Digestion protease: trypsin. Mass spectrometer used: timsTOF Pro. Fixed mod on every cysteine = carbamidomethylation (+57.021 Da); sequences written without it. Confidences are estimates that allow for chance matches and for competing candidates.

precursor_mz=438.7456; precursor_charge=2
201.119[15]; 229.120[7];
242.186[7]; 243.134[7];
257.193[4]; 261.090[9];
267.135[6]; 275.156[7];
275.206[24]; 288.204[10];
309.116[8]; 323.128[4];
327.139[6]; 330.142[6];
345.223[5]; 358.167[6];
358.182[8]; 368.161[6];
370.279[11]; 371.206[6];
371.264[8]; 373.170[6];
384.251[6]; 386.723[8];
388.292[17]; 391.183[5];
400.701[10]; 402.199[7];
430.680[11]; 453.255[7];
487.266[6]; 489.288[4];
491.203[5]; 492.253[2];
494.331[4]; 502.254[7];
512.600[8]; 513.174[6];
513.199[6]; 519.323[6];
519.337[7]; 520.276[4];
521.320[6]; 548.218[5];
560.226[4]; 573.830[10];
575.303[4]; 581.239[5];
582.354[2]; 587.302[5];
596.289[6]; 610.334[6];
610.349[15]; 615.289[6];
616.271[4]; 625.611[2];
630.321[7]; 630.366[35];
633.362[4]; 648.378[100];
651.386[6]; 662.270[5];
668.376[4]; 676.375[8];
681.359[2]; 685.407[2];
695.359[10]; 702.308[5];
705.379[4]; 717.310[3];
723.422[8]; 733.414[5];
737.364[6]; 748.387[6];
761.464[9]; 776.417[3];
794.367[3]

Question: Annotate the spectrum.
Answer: 275.206 y2 +KK; 388.292 y3 +I; 519.337 y4 +M; 648.378 y5 +E; 761.464 y6 +I; 229.120 b2 +DI; 358.167 b3 +E; 371.264 y3-NH3; 630.366 y5-H2O

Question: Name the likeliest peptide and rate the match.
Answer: {"DIEMIKK": "fairly confident"}

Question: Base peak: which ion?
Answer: Identity of m/z 648.378: y5 - the last 5 residues (EMIKK), charge 1+.

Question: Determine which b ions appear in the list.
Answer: b2 and b3.